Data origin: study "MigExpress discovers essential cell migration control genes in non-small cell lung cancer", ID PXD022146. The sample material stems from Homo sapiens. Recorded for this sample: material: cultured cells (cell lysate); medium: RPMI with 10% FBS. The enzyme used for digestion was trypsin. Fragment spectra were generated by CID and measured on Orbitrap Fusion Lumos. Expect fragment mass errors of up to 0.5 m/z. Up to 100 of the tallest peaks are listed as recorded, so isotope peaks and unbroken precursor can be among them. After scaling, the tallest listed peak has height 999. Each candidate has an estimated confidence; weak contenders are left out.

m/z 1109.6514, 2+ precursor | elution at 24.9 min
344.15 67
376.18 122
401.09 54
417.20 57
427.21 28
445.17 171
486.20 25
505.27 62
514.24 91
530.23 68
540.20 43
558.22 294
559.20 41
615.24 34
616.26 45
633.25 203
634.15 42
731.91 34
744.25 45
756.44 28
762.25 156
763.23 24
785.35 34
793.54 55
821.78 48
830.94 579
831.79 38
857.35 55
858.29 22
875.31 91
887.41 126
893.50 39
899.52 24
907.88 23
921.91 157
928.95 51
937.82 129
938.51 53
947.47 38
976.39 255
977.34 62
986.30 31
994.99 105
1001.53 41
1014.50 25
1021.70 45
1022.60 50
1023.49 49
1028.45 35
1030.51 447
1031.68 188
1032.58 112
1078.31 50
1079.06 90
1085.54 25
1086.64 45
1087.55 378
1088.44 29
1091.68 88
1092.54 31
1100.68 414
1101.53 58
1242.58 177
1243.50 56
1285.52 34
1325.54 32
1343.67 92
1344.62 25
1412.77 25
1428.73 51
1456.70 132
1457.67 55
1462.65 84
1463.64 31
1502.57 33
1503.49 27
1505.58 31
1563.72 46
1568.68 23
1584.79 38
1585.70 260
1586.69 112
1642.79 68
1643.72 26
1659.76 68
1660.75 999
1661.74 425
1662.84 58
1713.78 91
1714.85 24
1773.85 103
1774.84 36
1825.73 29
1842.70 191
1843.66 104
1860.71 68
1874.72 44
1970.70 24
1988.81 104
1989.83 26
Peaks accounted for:
376.18	y1
505.27	y2
633.25	y3
762.25	y4
875.31	y5
976.39	y6
1462.65	y8
731.91	y8²⁺
1563.72	y9
1660.75	y10
830.94	y10²⁺
1773.85	y11
887.41	y11²⁺
937.82	y12²⁺
344.15	b1
445.17	b2
558.22	b3
1242.58	b7
1343.67	b8
1456.70	b9
1585.70	b10
1713.78	b11
921.91	b12²⁺
615.24	y3-H2O
616.26	y3-NH3
744.25	y4-H2O
1642.79	y10-H2O
427.21	b2-H2O
540.20	b3-H2O
1325.54	b8-H2O
1568.68	b10-NH3
417.20	a2
530.23	a3
1085.54	a6
1428.73	a9
1100.68	precursor-H2O²⁺
559.20	b3 M+1
634.15	y3 M+1
763.23	y4 M+1
977.34	y6 M+1
1243.50	b7 M+1
1344.62	b8 M+1
1457.67	b9 M+1
1463.64	y8 M+1
1586.69	b10 M+1
1661.74	y10 M+1
1714.85	b11 M+1
1774.84	y11 M+1
Candidate: [+229.1629]-NTLPTK[+229.1629]ETIEQEK[+229.1629] (99%)
Modified residues: a TMT 6/10/11-plex tag on the N-terminus, a TMT 6/10/11-plex tag on K6 and a TMT 6/10/11-plex tag on K13
Elemental formula: C89[13C]12H171N20[15N]3O31
Monoisotopic mass: 2217.2825 Da
Explained intensity: 64%
Bond coverage: 11 of 12
Protein match: Thymosin beta-10 (TMSB10, P63313)
Location: 27-39
Protein's organism: Homo sapiens
Order not shown by the fragments: K6-E7